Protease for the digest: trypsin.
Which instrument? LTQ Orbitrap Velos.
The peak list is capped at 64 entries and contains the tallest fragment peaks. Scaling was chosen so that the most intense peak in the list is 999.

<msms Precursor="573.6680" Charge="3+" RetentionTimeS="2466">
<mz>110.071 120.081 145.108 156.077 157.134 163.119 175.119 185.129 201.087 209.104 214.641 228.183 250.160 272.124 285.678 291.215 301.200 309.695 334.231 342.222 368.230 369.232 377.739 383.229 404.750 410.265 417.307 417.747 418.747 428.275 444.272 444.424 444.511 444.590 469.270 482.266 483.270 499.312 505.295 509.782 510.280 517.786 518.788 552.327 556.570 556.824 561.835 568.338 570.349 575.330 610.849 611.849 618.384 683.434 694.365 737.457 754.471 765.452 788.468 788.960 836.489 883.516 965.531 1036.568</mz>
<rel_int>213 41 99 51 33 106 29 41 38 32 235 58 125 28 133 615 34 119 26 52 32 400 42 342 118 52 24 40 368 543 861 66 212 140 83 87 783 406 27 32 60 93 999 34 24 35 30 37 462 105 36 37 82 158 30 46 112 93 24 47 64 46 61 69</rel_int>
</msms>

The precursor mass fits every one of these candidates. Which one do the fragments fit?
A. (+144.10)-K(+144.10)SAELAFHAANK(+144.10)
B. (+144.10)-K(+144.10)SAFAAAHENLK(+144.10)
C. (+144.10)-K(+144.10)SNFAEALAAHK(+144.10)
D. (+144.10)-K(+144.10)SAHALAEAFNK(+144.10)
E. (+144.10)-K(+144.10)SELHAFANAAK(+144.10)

C
How many b and y ions match? 2 for A, 2 for B, 25 for C, 3 for D and 7 for E.

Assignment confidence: 99%
Assignments:
immonium H	110.071
immonium F	120.081
cleaved tag	145.108
internal AL-CO	157.134
internal AL	185.129
internal AE	201.087
internal AH	209.104
y2²⁺	214.641
y3²⁺	250.160
internal AEA	272.124
y4²⁺	285.678
y1	291.215
b3²⁺	309.695
y5²⁺	342.222
y6²⁺	377.739
b4²⁺	383.229
y2-H2O	410.265
b1	417.307
b5²⁺	418.747
y2	428.275
y8-NH3²⁺	469.270
b6²⁺	483.270
y3	499.312
b7-H2O²⁺	509.782
b7-NH3²⁺	510.280
b7²⁺	518.788
y4	570.349
b8²⁺	575.330
b9²⁺	610.849
b3	618.384
y5	683.434
a4	737.457
y6	754.471
b4	765.452
b5	836.489
y7	883.516
b6	965.531
b7	1036.568